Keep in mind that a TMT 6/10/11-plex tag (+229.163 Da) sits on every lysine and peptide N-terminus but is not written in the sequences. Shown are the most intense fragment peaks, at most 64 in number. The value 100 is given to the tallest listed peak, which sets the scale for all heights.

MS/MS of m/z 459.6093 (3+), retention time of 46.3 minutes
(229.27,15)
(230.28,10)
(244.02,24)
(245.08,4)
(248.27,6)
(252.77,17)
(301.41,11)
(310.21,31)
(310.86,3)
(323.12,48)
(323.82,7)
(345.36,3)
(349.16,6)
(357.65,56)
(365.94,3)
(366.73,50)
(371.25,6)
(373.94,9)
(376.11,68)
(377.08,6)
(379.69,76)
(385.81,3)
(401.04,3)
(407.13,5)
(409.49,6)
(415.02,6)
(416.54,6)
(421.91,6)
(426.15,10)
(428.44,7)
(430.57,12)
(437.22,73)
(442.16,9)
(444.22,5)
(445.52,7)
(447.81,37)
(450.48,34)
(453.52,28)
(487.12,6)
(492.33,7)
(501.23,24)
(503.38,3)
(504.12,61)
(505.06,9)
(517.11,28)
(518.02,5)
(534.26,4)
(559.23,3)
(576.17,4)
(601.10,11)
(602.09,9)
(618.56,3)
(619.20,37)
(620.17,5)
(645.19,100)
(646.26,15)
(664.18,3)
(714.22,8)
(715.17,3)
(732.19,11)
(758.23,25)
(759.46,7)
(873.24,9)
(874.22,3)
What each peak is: 252.77 = y2++, 310.21 = y3++, 323.12 = b4++, 366.73 = y4++, 376.11 = y1, 377.08 = y1 isotope, 379.69 = b5++, 430.57 = y5++, 437.22 = b6++, 453.52 = precursor-H2O+++, 501.23 = b7++, 504.12 = y2, 505.06 = y2 isotope, 517.11 = b3, 518.02 = b3 isotope, 601.10 = y3-H2O, 619.20 = y3, 620.17 = y3 isotope, 645.19 = b4, 646.26 = b4 isotope, 714.22 = y4-H2O, 715.17 = y4-H2O isotope, 732.19 = y4, 758.23 = b5, 873.24 = b6, 874.22 = b6 isotope
Proposed peptide: SSLQLDQK
Reliability: 99%
Modified residues: only the fixed ones; Intensity explained: 68%; From protein: Arf-GAP with SH3 domain, ANK repeat and PH domain-containing protein 1 (ASAP1, Q9ULH1); Residues: 295-302; Order not fixed by the main ion series: S1-L3

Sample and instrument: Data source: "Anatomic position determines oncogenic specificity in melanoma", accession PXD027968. Derived from Homo sapiens. Sample conditions: strain: WM3918; material: melanoma cells; genotype: CRKL overexpression; extract: anti-V5 immunoprecipitation; multiplexed groups: V5-tagged CRKL bait (6 replicates) and untagged CRKL control (5 replicates). Proteins were subjected to digestion with trypsin. Run on Orbitrap Fusion Lumos, fragmented with CID. The fragment scans are low resolution (about ±0.5 m/z).